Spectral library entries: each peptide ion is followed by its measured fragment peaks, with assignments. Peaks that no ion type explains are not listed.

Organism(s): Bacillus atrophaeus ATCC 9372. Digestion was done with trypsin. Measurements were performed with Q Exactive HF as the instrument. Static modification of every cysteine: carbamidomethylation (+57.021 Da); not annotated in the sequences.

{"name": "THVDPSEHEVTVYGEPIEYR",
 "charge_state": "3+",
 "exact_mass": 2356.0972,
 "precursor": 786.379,
 "data": {"175.118": [0.31, "y_1"], "239.113": [1.00, "b_2"], "338.180": [0.59, "b_3"], "452.203": [0.34, "b_8++"], "516.720": [0.57, "b_9++"], "607.773": [0.51, "b_11-H2O++"], "677.356": [0.51, "y_5"], "863.415": [0.44, "y_7"], "1026.477": [0.89, "y_8"], "1125.545": [0.50, "y_9"], "1226.602": [0.62, "y_10"]}}
Est. probability: 0.90